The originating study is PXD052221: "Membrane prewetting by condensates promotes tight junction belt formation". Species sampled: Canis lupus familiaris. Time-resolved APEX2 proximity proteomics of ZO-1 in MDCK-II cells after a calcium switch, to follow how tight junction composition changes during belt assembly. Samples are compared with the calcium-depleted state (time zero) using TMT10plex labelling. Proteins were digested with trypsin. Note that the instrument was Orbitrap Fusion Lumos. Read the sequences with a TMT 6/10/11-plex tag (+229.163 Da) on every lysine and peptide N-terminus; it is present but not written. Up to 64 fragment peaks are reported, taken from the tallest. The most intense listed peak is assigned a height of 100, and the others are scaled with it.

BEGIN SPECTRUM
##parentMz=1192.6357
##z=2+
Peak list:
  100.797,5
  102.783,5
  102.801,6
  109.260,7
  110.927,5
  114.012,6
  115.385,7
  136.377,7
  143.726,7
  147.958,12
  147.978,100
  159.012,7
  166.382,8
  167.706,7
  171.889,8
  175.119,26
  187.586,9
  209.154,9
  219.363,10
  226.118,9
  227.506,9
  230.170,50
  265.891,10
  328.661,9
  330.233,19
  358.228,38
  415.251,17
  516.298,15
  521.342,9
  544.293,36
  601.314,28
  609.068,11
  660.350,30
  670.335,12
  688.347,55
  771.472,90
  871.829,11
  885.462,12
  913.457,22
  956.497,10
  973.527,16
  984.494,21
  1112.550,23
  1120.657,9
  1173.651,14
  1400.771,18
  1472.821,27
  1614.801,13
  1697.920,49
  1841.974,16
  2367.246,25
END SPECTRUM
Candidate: QGEGSPQAGAVTVSDIQELIR, 99%
PTMs: only the fixed ones
Formula: C98[13C]4H171N28[15N]O36
Matched intensity: 57%
Backbone bonds with an ion: 12 of 20
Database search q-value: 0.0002
Taxon: Canis lupus
Neutral mass: 2383.257 Da
What each peak is:
* 175.119 = y1
* 226.118 = int PQ
* 230.170 = cleaved tag
* 330.233 = a1
* 358.228 = b1
* 415.251 = b2
* 516.298 = a3
* 544.293 = b3
* 601.314 = b4
* 660.350 = a5
* 670.335 = b5-H2O
* 688.347 = b5
* 771.472 = y6
* 885.462 = a7
* 913.457 = b7
* 956.497 = y8-NH3
* 973.527 = y8
* 984.494 = b8
* 1112.550 = b10
* 1173.651 = y10
* 1400.771 = y13